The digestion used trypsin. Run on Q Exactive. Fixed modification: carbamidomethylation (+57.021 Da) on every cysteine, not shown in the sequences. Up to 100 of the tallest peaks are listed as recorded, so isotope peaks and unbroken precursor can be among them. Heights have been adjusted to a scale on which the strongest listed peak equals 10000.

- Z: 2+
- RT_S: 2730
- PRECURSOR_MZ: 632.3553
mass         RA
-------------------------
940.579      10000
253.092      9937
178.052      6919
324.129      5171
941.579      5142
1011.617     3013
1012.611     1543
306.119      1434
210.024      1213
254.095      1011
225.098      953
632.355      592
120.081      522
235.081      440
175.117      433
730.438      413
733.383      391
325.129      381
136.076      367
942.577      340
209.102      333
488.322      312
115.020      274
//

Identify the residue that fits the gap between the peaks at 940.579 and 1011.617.
A difference of 71.038 is observed; it matches alanine (A), residue mass 71.037.

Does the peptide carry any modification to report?
No, none to report.

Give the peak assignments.
175.117: y1 +R, 488.322: y4 +VLT, 730.438: y6 +LE, 940.579: y8 +PL, 1011.617: y9 +A, 253.092: b2 +DH, 324.129: b3 +A, 235.081: b2-H2O, 306.119: b3-H2O, 225.098: a2, 632.355: prec++, 209.102: internal HA, 254.095: b2 13C, 325.129: b3 13C, 941.579: y8 13C, 942.577: y8 13C2, 1012.611: y9 13C

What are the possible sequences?
DHAPLLEVLTR, 0.99

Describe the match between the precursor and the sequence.
Taking 632.3564 as the calculated m/z, the error equals -1.8 ppm.

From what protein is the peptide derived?
biotin carboxylase (RAM_21220, A0A9R0NY31), residues 941 to 951.

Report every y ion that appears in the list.
y1, y4, y6, y8 and y9.